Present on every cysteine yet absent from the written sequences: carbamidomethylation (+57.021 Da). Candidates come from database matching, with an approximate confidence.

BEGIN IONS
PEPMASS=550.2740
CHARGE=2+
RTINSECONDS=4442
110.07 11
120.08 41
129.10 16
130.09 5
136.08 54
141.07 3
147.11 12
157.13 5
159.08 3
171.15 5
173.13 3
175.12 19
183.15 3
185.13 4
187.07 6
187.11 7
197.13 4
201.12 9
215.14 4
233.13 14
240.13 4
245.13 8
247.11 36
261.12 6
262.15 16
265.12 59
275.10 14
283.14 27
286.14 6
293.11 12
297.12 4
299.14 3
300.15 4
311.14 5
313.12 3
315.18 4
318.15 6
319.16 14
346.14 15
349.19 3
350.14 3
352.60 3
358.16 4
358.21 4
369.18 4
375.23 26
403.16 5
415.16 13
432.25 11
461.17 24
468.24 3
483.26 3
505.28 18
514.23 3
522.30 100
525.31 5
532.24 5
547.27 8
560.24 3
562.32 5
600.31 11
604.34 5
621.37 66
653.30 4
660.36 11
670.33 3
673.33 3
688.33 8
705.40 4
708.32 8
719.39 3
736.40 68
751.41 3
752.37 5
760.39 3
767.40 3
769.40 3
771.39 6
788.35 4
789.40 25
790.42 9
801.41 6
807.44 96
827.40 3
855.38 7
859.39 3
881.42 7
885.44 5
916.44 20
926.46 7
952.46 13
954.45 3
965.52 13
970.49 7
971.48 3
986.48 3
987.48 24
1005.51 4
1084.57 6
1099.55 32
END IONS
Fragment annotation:
- Imm-F, 120.08
- Imm-Y, 136.08
- int(AD-28), 159.08
- int(LS-28), 173.13
- y1, 175.12
- int(AD), 187.07
- int(LS), 201.12
- y2-17, 245.13
- y2, 262.15
- a2, 265.12
- b2-18, 275.10
- int(ADV), 286.14
- b2, 293.11
- b3-18, 346.14
- int(YAD), 350.14
- y3-17, 358.21
- y3, 375.23
- b4-18, 461.17
- y4-17, 505.28
- y4, 522.30
- b5-18, 560.24
- y5-17, 604.34
- y5, 621.37
- y6, 736.40
- y7-17, 790.42
- y7, 807.44
- y8, 970.49
- prec, 1099.55
Peptide call: EYADVFLSR
Assignment confidence: near certain, 99%
Close rivals: none in contention
Modified residues: none
Formula: C50H74N12O16
Monoisotopic mass: 1098.5346 Da
Precursor error: -1.0 ppm
Matched intensity: 59%
Bonds covered: 8 of 8
Measured neutral mass: 1098.533 Da
Residues the ladder does not order: none

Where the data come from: Digested with trypsin. The measurements were made on Orbitrap Fusion Lumos.